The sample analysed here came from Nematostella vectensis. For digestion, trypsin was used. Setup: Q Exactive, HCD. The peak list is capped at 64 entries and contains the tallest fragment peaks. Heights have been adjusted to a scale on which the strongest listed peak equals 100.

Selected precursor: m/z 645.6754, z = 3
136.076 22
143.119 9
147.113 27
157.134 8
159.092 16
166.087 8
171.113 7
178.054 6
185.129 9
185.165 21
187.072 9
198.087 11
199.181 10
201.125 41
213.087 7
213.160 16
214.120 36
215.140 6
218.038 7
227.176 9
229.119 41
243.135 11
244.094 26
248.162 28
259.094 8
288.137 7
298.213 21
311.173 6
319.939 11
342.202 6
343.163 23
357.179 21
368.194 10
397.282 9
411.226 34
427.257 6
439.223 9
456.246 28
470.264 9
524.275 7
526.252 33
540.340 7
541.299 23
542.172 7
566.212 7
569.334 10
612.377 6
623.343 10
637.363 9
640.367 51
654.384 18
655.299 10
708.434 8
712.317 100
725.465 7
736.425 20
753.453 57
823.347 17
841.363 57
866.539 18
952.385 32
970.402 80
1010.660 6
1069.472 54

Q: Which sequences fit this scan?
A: VNELIALIVEEGEDYTK [99%]

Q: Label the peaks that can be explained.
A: Y immonium = 136.076 | y_1 = 147.113 | internal-IA-CO = 157.134 | internal-IA = 185.129 | internal-IV-CO = 185.165 | internal-EG = 187.072 | internal-LI-CO = 199.181 | internal-VE-CO = 201.125 | internal-IV = 213.160 | b_2 = 214.120 | internal-EL-CO = 215.140 | internal-LI = 227.176 | internal-VE = 229.119 | internal-EL = 243.135 | internal-NE = 244.094 | y_2 = 248.162 | internal-EE = 259.094 | internal-LIA = 298.213 | internal-IVE = 342.202 | b_3 = 343.163 | internal-NEL = 357.179 | internal-ALIV = 397.282 | y_3 = 411.226 | internal-ELIA = 427.257 | b_4-NH3 = 439.223 | b_4 = 456.246 | internal-NELI = 470.264 | y_4 = 526.252 | b_5 = 569.334 | a_6 = 612.377 | b_6-NH3 = 623.343 | b_6 = 640.367 | y_5 = 655.299 | y_6 = 712.317 | b_7-NH3 = 736.425 | b_7 = 753.453 | y_7-H2O = 823.347 | y_7 = 841.363 | b_8 = 866.539 | y_8-H2O = 952.385 | y_8 = 970.402 | y_9 = 1069.472

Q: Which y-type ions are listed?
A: y1, y2, y3, y4, y5, y6, y7, y8 and y9.

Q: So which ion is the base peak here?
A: m/z 712.317, ion y_6, the last 6 residues (GEDYTK), charge 1+.

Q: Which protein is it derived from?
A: Dihydrolipoamide acetyltransferase component of pyruvate dehydrogenase complex (NEMVEDRAFT_v1g190464, A7SJI4), residues 64 to 80.

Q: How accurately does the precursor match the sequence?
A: The error is +8.2 ppm relative to the theoretical m/z of 645.6701.